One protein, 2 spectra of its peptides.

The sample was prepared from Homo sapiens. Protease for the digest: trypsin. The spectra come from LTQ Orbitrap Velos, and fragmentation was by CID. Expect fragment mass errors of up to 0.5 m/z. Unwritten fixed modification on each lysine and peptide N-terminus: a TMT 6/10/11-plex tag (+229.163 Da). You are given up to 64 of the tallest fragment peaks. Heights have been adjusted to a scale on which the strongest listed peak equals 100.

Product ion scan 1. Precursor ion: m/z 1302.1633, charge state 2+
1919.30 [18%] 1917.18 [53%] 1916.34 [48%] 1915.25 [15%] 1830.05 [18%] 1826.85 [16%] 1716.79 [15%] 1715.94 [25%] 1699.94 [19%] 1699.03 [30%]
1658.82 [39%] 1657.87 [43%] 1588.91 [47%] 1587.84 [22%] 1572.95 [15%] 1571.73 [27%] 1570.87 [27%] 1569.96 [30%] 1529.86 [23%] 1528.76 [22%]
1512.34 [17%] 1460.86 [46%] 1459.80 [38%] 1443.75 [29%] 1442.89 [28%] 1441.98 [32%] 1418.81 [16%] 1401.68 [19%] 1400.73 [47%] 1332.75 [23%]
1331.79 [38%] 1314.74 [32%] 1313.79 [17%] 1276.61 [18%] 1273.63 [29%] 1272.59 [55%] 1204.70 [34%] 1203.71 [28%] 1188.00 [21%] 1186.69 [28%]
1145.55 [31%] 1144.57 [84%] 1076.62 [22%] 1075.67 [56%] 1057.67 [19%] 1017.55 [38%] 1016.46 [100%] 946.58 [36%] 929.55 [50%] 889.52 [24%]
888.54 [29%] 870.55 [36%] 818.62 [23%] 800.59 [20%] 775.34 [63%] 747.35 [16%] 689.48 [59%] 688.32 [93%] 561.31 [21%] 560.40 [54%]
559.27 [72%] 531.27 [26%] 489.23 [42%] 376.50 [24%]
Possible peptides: {"EAEESLQQQQQEQEEALK": "99%"}
Peak identities: b7 1016.46, b4 688.32, b8 1144.57, b3 559.27, b5 775.34, y4 689.48, y7 1075.67, b9 1272.59, y6-NH3 929.55, b10 1400.73, b12 1657.87, y2 489.23, b12+i 1658.82, y9 1331.79, b7+i 1017.55, y10 1459.80, y6 946.58, b6-H2O 870.55, y9-NH3 1314.74, b8+i 1145.55, b6 888.54, b9+i 1273.63, y8 1203.71, y8-NH3 1186.69, a3 531.27, y12 1715.94, y5 818.62, b11+i 1529.86, y9+i 1332.75, b11 1528.76, y7+i 1076.62, y11 1587.84, y5-H2O 800.59, b10+i 1401.68, y7-H2O 1057.67, y9-H2O 1313.79, a5 747.35, y12+i 1716.79

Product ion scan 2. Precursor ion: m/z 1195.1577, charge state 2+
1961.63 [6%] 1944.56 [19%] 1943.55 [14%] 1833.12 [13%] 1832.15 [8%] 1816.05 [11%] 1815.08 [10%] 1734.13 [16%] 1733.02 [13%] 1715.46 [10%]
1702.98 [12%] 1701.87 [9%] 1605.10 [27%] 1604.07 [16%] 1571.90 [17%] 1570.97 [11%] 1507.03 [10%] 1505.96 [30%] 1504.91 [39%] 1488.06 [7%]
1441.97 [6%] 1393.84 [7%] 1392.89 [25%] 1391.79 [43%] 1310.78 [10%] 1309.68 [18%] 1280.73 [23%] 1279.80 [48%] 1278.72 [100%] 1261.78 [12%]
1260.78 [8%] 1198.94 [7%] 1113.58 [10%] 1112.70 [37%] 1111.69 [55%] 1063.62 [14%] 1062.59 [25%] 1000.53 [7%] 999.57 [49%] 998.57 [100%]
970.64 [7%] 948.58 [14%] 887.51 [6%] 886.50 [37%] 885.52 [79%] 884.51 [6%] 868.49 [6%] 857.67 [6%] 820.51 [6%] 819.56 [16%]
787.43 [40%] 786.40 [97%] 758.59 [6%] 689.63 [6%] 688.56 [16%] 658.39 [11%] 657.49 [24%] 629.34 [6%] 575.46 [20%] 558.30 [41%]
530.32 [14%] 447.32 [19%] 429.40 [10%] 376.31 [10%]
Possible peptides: {"AQEVEVLLSENEMLQAK": "99%"}
Peak identities: y9 1278.72, b7 998.57, b5 786.40, b6 885.52, b8 1111.69, b7+i 999.57, y9+i 1279.80, y10 1391.79, b3 558.30, b5+i 787.43, y11 1504.91, b8+i 1112.70, b6+i 886.50, y11+i 1505.96, y7 1062.59, y10+i 1392.89, b4 657.49, y3 575.46, y2 447.32, b10-H2O 1309.68, y12 1604.07, y5 819.56, y4 688.56, y13+i 1734.13, y7+i 1063.62, y6 948.58, a3 530.32, y13 1733.02, b12 1570.97, b4+i 658.39, y1 376.31, b14 or y14-NH3 1815.08, b2 429.40, b13 1701.87, y9-H2O 1260.78, y14 1832.15, a7 970.64, y4+i 689.63, a4 629.34, b6-NH3 868.49, y5+i 820.51, b11 1441.97, a6 857.67, a5 758.59

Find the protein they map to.
GRIP1-associated protein 1 (GRIPAP1, Q4V328).

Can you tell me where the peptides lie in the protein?
AQEVEVLLSENEMLQAK (65-81), EAEESLQQQQQEQEEALK (531-548).

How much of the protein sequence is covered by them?
covered=35; length=841 residues; coverage=4%